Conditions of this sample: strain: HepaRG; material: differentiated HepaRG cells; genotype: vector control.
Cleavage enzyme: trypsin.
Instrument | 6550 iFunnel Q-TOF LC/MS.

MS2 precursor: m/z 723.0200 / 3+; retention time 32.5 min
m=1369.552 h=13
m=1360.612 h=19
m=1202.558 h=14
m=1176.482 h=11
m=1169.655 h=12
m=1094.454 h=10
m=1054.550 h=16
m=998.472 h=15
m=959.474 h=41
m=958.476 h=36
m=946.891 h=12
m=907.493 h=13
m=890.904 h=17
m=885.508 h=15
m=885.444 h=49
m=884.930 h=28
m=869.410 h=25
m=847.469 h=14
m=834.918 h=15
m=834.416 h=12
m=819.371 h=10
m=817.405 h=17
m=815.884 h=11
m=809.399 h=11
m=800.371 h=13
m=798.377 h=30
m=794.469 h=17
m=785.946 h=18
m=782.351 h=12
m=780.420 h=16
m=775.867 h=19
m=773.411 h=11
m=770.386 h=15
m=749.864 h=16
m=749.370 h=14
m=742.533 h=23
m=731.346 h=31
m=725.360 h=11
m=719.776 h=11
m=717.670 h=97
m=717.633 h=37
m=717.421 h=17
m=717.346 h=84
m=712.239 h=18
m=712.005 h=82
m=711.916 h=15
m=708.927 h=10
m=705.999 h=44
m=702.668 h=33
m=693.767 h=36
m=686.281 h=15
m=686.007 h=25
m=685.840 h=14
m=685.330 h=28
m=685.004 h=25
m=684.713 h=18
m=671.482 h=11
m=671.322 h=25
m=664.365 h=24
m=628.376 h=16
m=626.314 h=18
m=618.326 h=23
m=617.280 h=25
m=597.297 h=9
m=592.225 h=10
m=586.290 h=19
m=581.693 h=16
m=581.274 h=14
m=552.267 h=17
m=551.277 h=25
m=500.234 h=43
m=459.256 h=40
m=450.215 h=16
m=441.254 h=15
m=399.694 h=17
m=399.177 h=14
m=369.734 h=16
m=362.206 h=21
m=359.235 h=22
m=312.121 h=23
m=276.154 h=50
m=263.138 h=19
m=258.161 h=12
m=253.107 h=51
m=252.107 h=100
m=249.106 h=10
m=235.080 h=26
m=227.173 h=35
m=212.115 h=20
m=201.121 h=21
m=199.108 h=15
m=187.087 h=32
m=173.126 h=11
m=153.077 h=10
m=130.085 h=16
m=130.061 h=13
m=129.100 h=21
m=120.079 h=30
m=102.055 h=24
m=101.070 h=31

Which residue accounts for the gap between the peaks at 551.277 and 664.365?
The peaks are 113.088 apart, matching leucine or isoleucine (L/I) with residue mass 113.084.

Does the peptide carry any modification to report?
Modifications to report: none.

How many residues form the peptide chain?
Length: 18 residues.

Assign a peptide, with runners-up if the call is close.
NHFTVAQAEDFDKLFQEK - 99%

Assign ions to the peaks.
101.070 Q immonium
102.055 E immonium
120.079 F immonium
130.085 y1-NH3
235.080 b2-NH3
252.107 b2
276.154 y2
399.177 b3
399.694 b7++
500.234 b4
551.277 y4
581.274 b5-H2O
664.365 y5
685.004 y17+++
685.330 y11++
717.346 parent-NH3+++
749.370 y12++
770.386 a7
775.867 y13-H2O++
798.377 b7
800.371 b14-NH3++
834.416 y14++
834.918 y14++ iso1
869.410 b8
884.930 y15++
907.493 y7
958.476 y16++
998.472 b9
1054.550 y8